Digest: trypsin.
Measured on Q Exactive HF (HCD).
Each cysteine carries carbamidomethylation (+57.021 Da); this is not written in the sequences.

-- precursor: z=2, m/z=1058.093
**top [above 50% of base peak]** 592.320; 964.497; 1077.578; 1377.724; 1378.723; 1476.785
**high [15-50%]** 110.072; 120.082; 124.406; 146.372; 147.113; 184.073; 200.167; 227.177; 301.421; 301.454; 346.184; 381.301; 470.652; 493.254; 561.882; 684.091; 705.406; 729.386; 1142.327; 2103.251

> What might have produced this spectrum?
LLLNNAVSNVICVLVFGNR
Match probability: 99%

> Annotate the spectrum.
346.184 → y3
493.254 → y4
592.320 → y5
705.406 → y6
964.497 → y8
1077.578 → y9
1377.724 → y12
1476.785 → y13
227.177 → b2
120.082 → F immonium
1378.723 → y12 isotope

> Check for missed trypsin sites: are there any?
Missed sites: 0.

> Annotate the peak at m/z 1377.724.
mz=1377.724; ion=y12; description=the last 12 residues (SNVICVLVFGNR), charge 1+